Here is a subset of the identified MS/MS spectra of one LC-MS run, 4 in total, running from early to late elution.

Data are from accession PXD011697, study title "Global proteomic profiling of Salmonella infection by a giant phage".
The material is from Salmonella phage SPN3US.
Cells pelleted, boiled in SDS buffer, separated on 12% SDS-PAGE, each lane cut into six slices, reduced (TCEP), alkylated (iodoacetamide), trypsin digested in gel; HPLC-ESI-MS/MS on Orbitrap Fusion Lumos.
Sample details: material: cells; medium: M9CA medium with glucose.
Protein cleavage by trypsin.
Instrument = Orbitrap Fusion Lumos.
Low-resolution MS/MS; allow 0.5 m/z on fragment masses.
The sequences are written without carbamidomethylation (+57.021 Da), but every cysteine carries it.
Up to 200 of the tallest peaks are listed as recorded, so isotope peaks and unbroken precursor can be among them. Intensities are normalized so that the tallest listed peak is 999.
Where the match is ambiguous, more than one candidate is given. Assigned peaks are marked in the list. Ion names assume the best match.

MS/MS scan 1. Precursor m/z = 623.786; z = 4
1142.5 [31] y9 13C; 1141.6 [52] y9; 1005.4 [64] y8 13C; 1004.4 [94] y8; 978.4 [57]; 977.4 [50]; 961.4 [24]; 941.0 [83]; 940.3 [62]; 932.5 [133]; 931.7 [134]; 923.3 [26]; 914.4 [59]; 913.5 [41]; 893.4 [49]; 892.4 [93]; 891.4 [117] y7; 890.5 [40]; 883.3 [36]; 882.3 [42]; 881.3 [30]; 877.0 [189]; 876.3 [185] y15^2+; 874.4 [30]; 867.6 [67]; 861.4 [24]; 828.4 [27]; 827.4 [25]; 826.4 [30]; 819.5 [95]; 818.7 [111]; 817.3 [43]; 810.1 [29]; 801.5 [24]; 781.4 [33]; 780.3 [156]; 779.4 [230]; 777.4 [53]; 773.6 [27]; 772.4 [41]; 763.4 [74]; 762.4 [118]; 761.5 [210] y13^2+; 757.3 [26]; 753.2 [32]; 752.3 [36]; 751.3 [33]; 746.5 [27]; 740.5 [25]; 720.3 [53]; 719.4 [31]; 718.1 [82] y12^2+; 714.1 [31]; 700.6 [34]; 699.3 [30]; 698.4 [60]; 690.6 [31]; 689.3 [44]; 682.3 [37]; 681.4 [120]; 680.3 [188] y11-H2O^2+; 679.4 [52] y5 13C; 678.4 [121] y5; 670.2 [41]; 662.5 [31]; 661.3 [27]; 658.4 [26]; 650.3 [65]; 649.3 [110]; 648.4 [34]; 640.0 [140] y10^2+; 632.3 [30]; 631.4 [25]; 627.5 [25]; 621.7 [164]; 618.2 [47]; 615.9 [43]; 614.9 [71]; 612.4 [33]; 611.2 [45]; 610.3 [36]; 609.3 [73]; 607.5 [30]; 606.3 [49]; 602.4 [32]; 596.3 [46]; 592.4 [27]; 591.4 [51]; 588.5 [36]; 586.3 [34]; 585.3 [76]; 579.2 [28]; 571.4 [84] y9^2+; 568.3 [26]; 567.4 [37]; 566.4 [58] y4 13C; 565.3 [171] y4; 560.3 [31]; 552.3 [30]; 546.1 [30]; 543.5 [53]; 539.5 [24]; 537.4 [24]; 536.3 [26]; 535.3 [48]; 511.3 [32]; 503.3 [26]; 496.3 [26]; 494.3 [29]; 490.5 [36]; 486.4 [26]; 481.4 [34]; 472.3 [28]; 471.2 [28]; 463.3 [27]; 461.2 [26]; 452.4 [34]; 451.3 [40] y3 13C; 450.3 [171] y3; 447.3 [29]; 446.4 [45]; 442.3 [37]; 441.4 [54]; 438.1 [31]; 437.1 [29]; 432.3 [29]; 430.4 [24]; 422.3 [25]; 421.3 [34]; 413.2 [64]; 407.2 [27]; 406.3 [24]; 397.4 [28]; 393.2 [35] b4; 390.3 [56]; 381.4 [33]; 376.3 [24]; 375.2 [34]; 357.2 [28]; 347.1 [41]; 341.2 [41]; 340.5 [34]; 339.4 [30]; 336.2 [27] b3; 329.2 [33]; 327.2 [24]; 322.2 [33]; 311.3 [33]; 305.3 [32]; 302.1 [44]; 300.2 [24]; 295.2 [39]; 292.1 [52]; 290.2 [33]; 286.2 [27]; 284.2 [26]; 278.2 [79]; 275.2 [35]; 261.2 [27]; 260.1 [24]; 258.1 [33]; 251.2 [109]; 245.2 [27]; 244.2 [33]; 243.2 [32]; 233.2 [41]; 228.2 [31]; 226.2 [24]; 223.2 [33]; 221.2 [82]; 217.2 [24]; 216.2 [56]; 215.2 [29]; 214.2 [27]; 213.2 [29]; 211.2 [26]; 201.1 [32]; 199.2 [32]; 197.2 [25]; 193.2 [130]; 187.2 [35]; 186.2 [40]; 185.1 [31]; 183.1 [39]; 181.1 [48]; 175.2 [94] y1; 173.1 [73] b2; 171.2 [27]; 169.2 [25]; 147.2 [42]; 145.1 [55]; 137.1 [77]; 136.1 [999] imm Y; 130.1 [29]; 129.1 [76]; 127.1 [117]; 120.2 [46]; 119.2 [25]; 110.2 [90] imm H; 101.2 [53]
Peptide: GDYGGYQDDSGVHHLNVLDFQR
Confidence in the match: almost certain, 99%
Molecular formula: C108H154N32O37; Precursor neutral mass: 2491.115 Da

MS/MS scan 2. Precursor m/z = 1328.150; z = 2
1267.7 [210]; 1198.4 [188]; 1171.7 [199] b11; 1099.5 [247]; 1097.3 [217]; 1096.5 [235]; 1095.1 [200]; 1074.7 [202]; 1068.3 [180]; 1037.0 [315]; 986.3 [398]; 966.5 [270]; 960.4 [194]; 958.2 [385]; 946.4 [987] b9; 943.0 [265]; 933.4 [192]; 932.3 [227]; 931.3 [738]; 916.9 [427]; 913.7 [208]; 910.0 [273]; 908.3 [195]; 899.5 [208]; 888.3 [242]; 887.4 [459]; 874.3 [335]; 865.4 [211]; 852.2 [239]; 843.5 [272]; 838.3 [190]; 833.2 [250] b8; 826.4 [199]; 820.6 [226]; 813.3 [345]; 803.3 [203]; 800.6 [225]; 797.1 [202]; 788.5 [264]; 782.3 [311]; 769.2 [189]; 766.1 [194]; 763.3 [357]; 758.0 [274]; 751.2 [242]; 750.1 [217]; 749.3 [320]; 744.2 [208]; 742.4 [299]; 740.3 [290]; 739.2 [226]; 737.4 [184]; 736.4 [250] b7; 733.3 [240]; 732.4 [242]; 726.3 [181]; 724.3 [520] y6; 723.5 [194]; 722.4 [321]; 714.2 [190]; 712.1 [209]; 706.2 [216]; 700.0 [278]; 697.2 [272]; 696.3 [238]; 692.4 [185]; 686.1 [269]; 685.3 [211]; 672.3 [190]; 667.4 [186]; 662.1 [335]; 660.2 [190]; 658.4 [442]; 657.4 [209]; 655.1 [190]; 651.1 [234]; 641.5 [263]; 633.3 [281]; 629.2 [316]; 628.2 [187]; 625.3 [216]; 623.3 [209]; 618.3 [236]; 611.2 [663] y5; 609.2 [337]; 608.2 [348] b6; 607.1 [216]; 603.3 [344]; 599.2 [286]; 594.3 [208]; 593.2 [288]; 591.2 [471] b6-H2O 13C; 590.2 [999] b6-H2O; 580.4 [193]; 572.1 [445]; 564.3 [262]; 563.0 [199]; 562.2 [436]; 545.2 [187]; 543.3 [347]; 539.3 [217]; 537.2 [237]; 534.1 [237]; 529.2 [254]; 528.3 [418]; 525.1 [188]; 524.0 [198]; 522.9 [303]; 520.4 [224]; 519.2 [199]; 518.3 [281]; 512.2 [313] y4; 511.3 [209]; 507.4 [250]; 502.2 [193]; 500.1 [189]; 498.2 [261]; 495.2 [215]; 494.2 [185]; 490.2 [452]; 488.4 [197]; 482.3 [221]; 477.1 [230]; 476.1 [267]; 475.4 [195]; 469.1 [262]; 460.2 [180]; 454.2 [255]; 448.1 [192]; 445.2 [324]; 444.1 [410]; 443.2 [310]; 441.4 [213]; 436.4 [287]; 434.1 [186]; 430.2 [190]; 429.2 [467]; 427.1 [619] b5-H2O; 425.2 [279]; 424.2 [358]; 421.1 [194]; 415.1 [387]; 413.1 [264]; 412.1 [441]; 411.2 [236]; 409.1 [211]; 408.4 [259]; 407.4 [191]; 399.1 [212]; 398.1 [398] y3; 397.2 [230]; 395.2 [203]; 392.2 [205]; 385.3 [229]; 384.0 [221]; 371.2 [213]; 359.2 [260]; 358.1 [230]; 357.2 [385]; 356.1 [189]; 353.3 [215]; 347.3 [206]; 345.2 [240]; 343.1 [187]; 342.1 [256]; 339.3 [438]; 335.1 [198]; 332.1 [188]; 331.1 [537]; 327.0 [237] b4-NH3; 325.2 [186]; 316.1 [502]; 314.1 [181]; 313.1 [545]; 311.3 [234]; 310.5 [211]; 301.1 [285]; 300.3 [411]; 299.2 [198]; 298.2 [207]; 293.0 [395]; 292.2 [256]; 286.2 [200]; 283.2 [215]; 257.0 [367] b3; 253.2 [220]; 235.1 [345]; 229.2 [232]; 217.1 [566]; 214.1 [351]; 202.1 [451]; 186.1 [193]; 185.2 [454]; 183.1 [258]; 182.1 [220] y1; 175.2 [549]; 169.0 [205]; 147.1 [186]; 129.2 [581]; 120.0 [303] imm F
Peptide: AANSTYKPLPQAGAFGEEVIVNSEY
Confidence in the match: almost certain, 99%
Molecular formula: C119H179N29O40; Precursor neutral mass: 2654.285 Da

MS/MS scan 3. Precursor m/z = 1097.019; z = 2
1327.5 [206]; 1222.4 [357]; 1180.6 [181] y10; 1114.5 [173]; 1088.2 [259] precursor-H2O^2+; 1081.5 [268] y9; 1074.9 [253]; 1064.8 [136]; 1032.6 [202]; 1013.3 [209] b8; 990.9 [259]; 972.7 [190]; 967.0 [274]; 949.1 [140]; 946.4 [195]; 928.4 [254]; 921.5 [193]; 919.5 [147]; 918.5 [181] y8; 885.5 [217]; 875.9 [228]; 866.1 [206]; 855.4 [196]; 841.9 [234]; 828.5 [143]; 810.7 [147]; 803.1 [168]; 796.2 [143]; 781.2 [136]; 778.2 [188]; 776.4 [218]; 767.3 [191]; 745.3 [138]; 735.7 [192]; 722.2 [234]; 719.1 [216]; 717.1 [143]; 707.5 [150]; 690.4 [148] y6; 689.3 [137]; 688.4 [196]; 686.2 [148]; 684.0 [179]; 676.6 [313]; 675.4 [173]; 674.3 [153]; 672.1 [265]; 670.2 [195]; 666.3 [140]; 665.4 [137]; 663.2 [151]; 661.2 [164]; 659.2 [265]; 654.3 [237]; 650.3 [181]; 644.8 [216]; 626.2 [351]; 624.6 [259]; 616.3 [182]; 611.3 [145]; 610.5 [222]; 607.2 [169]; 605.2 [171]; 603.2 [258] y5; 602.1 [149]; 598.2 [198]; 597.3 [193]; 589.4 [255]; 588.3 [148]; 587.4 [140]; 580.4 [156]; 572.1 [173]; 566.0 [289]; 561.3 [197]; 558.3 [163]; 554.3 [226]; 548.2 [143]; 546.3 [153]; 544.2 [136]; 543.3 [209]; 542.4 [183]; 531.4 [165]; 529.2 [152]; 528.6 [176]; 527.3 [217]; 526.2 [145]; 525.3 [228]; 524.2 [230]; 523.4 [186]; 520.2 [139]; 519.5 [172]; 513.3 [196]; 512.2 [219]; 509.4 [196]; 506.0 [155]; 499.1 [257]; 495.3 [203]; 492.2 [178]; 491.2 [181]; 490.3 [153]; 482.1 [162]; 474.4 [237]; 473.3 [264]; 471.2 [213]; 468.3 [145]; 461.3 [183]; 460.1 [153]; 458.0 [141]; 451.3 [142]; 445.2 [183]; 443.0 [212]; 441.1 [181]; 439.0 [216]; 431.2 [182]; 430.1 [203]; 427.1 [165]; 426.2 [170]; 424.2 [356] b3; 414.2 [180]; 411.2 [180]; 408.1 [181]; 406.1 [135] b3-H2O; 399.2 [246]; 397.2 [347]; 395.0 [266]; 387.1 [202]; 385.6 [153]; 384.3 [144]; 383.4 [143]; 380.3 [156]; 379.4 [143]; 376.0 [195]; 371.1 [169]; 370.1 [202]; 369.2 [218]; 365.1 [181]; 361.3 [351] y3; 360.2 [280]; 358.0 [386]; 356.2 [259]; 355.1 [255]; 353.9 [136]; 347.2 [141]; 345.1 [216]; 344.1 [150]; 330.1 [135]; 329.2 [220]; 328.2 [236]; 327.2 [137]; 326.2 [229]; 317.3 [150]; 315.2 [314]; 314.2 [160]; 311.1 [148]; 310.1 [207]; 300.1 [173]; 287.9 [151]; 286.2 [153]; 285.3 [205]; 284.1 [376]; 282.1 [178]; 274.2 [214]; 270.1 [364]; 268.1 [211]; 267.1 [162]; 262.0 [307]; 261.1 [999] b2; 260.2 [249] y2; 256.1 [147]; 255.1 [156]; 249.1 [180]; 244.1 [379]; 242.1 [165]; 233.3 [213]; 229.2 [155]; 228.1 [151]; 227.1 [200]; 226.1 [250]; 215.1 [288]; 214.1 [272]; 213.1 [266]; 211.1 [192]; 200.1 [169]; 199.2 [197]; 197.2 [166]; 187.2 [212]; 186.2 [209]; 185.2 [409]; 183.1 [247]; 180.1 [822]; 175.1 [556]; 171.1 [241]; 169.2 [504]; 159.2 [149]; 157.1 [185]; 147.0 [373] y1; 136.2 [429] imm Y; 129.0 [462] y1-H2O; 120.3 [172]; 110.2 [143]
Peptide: LM[+15.9949]YPDDDFVYDLSEITLK
Confidence in the match: almost certain, 99%
Molecular formula: C100H149N19O34S; From protein: Uncharacterized protein (SPN3US_0114, G5DEK7); Precursor neutral mass: 2192.023 Da

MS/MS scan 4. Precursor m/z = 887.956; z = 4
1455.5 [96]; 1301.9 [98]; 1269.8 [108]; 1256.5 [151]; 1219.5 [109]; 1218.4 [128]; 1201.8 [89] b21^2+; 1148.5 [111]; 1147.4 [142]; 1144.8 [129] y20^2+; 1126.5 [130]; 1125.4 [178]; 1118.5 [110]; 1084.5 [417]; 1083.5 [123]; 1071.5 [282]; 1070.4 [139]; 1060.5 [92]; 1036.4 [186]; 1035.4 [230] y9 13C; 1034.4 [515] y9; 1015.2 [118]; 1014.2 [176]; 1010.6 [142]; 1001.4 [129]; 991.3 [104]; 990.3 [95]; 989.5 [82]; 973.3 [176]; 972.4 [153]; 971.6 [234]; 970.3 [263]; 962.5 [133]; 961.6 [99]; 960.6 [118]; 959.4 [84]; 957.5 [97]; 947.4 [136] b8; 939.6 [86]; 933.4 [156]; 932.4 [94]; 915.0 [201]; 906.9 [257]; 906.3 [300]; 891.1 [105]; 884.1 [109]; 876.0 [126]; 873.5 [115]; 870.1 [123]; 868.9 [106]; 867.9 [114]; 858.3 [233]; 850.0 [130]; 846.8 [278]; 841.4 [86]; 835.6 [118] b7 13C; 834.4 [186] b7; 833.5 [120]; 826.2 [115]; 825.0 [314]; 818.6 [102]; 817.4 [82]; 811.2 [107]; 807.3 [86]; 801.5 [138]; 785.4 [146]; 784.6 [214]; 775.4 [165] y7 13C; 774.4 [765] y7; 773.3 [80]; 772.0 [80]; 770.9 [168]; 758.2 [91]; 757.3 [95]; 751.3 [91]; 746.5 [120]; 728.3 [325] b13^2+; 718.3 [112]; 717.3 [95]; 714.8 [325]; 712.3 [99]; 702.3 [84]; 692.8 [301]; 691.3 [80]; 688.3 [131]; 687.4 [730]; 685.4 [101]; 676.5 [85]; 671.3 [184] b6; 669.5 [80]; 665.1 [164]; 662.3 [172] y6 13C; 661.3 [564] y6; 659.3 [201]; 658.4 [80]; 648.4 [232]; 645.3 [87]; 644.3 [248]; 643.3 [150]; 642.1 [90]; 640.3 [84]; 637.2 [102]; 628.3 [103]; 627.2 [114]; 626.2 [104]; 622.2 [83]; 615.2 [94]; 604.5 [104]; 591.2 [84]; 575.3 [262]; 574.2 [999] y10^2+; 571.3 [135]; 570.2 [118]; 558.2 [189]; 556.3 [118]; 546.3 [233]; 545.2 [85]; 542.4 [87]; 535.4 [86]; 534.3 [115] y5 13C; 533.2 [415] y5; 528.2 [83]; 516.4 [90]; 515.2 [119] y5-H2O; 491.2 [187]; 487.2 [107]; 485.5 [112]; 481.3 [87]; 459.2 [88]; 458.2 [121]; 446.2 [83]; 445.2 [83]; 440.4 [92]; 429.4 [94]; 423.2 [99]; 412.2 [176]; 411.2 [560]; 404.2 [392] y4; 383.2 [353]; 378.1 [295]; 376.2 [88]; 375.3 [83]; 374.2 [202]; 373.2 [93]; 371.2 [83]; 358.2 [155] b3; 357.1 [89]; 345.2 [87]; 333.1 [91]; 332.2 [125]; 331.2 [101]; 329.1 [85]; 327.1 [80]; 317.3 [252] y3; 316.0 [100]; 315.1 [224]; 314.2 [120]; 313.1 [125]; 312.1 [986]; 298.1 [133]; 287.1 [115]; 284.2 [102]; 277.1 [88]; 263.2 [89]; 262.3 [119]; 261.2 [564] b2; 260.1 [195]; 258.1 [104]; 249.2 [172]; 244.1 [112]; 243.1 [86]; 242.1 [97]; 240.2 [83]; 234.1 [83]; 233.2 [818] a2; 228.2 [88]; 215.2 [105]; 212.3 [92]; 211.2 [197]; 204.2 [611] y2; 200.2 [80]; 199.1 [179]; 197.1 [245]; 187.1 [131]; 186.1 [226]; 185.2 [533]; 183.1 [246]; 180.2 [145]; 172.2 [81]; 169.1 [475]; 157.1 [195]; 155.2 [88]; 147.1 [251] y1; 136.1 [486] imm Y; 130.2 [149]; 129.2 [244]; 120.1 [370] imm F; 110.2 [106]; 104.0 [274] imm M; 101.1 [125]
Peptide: FIPVDVYIPGCPPRPEAYMQALM[+15.9949]LLQESIGK
Confidence in the match: highly likely, 95%
Molecular formula: C162H254N38O45S3; Precursor neutral mass: 3547.795 Da